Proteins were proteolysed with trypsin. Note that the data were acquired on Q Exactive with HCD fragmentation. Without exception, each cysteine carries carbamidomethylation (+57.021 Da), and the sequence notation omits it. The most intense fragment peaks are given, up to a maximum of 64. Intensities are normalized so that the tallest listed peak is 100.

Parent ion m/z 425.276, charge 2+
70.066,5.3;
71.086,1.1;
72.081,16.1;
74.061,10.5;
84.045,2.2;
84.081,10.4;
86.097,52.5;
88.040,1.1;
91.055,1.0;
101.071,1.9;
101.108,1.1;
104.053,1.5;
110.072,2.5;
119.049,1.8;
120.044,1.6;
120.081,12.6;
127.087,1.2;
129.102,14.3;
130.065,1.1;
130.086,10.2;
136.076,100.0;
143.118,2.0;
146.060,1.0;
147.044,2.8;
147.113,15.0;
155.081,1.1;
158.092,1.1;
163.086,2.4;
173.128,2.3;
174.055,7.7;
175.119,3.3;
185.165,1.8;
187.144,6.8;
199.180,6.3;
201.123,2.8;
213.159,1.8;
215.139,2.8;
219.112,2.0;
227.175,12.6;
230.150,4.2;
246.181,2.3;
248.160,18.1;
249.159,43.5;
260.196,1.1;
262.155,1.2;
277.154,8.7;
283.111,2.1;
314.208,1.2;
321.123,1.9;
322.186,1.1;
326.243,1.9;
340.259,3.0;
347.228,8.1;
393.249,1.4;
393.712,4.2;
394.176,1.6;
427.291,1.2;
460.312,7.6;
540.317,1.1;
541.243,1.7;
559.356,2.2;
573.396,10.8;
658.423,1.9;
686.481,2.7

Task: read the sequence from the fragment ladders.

The uncharged mass of the precursor at m/z 425.276 (2+) is 848.537 Da.

y series from the C-terminal end, starting value H2O + H+ (19.018):
y1 147.113: +128.095 = K
y2 248.160: +101.047 = T
y3 347.228: +99.068 = V
y4 460.312: +113.084 = L/I
y5 573.396: +113.084 = L/I
y6 686.481: +113.085 = L/I
Step from the last y ion to MH+: 163.06 = Y

For the matched peptide, YLILVTK, the calculated mass is 848.537 Da. The ladders do not distinguish L from I.

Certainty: 0.99
Matched peaks: 72.08: immonium V | 74.06: immonium T | 84.08: immonium K-17 | 86.10: immonium L/I | 101.11: immonium K | 129.10: y1-18 | 130.09: y1-17 | 136.08: immonium Y | 147.11: y1 | 173.13: VT-28 internal | 185.17: LV-28 internal | 199.18: LI-28 internal | 201.12: VT internal | 213.16: LV internal | 227.18: LI internal | 230.15: y2-18 | 248.16: y2 | 249.16: a2 | 277.15: b2 | 314.21: LVT internal | 326.24: ILV internal | 340.26: LIL internal | 347.23: y3 | 427.29: ILVT internal | 460.31: y4 | 573.40: y5 | 686.48: y6